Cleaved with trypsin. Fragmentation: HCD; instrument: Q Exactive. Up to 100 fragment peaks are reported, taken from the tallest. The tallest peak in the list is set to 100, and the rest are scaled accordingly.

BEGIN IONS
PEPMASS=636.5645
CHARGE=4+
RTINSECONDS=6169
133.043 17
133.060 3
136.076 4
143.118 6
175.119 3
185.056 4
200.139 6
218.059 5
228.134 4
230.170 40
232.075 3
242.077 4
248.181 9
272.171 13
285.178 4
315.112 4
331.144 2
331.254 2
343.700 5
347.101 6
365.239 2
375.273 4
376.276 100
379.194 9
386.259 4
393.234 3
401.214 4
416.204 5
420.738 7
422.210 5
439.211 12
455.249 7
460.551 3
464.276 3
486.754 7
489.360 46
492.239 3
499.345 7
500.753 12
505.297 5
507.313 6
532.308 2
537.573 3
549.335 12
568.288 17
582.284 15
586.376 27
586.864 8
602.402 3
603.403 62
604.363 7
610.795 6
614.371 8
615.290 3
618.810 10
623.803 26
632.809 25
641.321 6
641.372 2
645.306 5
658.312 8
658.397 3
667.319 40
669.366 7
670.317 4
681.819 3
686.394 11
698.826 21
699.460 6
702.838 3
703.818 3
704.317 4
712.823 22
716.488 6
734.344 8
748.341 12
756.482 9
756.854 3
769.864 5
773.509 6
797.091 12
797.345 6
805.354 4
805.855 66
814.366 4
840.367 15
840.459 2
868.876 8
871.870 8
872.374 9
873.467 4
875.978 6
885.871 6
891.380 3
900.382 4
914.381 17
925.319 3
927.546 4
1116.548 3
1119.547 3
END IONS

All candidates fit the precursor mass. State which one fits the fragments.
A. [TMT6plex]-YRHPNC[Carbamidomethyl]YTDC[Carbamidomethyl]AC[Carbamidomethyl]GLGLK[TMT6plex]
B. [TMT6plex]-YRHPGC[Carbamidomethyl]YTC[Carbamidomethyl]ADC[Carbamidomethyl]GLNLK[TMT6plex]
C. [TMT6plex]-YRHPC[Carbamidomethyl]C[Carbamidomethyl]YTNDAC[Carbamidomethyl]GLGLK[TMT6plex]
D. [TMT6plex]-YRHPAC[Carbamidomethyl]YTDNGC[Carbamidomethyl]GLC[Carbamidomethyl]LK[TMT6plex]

Result: B, [TMT6plex]-YRHPGC[Carbamidomethyl]YTC[Carbamidomethyl]ADC[Carbamidomethyl]GLNLK[TMT6plex]. Ion types: b and y; matched: 9 for A, 20 for B, 8 for C and 7 for D.

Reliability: 99%
Fragment annotation: 376.276 -> y1; 489.360 -> y2; 603.403 -> y3; 716.488 -> y4; 773.509 -> y5; 393.234 -> b1; 549.335 -> b2; 686.394 -> b3; 343.700 -> b3++; 420.738 -> b5++; 500.753 -> b6++; 582.284 -> b7++; 632.809 -> b8++; 422.210 -> b8+++; 712.823 -> b9++; 748.341 -> b10++; 805.855 -> b11++; 537.573 -> b11+++; 885.871 -> b12++; 914.381 -> b13++; 586.376 -> y3-NH3; 699.460 -> y4-NH3; 756.482 -> y5-NH3; 532.308 -> b2-NH3; 669.366 -> b3-NH3; 492.239 -> b6-NH3++; 623.803 -> b8-H2O++; 703.818 -> b9-H2O++; 704.317 -> b9-NH3++; 797.345 -> b11-NH3++; 365.239 -> a1; 658.397 -> a3; 200.139 -> int(LN-CO); 218.059 -> int(GC[Carbamidomethyl]); 228.134 -> int(LN); 232.075 -> int(C[Carbamidomethyl]A); 315.112 -> int(PGC[Carbamidomethyl]); 331.144 -> int(C[Carbamidomethyl]GL); 347.101 -> int(C[Carbamidomethyl]AD); 133.043 -> Imm-C(cam); 136.076 -> Imm-Y; 230.170 -> tag ion